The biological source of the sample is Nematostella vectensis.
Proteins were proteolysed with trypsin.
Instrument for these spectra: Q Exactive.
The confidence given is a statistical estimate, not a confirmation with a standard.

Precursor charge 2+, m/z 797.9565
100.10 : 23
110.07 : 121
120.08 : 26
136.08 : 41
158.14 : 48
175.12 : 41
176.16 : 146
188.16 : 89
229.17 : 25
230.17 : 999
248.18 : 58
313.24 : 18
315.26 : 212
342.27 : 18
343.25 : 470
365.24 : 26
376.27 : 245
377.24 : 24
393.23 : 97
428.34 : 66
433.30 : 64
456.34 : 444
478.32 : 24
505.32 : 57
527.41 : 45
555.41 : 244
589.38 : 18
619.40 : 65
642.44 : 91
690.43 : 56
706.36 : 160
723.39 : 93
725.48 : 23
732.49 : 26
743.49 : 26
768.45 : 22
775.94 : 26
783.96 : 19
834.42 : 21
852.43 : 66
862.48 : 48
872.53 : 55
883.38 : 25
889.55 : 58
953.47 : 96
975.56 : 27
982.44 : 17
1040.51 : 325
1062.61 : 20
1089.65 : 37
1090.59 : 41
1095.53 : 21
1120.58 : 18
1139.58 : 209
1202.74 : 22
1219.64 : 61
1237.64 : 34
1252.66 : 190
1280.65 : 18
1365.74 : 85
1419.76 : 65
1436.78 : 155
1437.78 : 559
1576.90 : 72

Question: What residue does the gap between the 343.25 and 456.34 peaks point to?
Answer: They sit 113.09 apart, and that matches leucine or isoleucine (L/I) (residue mass 113.08).

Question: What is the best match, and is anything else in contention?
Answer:
* [TMT6plex]-LLVSTEW[Dioxidation]EK[TMT6plex], probability 0.90

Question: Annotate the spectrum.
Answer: 230.17: intact tag; 315.26: a1; 343.25: b1; 376.27: y1; 428.34: a2; 456.34: b2; 505.32: y2; 527.41: a3; 555.41: b3; 642.44: b4; 706.36: y3-NH3; 723.39: y3; 725.48: b5-H2O; 743.49: b5; 834.42: y4-H2O; 852.43: y4; 872.53: b6; 953.47: y5; 1040.51: y6; 1062.61: a7; 1090.59: b7; 1139.58: y7; 1219.64: b8; 1252.66: y8

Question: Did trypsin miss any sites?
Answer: Missed sites: 0.

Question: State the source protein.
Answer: Uncharacterized protein (NEMVEDRAFT_v1g245614, A7SJ78), residues 16 to 24.

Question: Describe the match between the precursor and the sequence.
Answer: Taking 797.9583 as the calculated m/z, the error equals -2.2 ppm.